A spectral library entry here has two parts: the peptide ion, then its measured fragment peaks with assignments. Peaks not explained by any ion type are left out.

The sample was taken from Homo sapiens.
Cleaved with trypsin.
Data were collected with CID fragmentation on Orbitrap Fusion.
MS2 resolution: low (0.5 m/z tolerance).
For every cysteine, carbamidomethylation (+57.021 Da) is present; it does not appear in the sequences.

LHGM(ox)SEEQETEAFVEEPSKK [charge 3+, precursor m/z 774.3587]
251.2 <257> b2
459.3 <309> y4
464.9 <147> b8++
482.3 <226> y8++
570.4 <140> y5-H2O
671.4 <269> b6
717.5 <447> y6
718.6 <231> y6 isotope
737.0 <683> y19+++
753.7 <586> b13++
816.5 <467> y7
817.4 <264> y7 isotope
934.2 <134> y16++
963.6 <430> y8
964.7 <232> y8 isotope
1034.6 <359> y9
1035.8 <999> y18++
1057.5 <148> b9
1163.6 <158> y10
1358.6 <176> b12
Reliability: very strong

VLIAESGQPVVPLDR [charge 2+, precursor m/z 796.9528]
185.1 <73> a2
213.2 <150> b2
272.1 <360> y2-H2O
326.3 <105> b3
397.3 <95> b4
498.4 <49> a5
500.3 <999> y4
501.3 <273> y4 isotope
526.3 <130> b5
527.3 <57> b5 isotope
534.3 <54> y10++
582.4 <48> y5-NH3
599.4 <138> y5
613.4 <74> b6
634.5 <54> y12++
670.4 <51> b7
691.0 <65> y13++
698.4 <53> y6
923.6 <82> y8
924.6 <62> y8 isotope
962.5 <70> y9-H2O
980.6 <299> y9
981.6 <217> y9 isotope
1067.6 <351> y10
1068.6 <258> y10 isotope
1075.6 <50> b11-H2O
1093.7 <149> b11
1196.7 <243> y11
1197.6 <205> y11 isotope
1267.6 <234> y12
1268.7 <194> y12 isotope
1380.8 <60> y13
1381.8 <57> y13 isotope
Reliability: very strong

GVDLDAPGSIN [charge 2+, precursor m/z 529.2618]
129.1 <104> a2
133.2 <260> y1
157.1 <341> b2
246.2 <96> y2
272.1 <222> b3
357.1 <135> a4
472.3 <133> a5
487.3 <999> y5
488.3 <410> y5 isotope
500.2 <133> b5
541.3 <171> y6-NH3
558.3 <409> y6
571.3 <198> b6
725.3 <118> b8
794.3 <116> b9-H2O
812.4 <117> b9
Reliability: very strong

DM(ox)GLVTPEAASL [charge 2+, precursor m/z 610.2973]
132.2 <147> y1
219.0 <595> y2
290.2 <203> y3
302.1 <166> b3-H2O
405.1 <191> a4
415.0 <999> b4-H2O
433.1 <577> b4
433.9 <135> b4 isotope
587.3 <524> y6
615.2 <327> b6-H2O
616.2 <148> b6-H2O isotope
633.2 <247> b6
1001.5 <310> b10
Reliability: very strong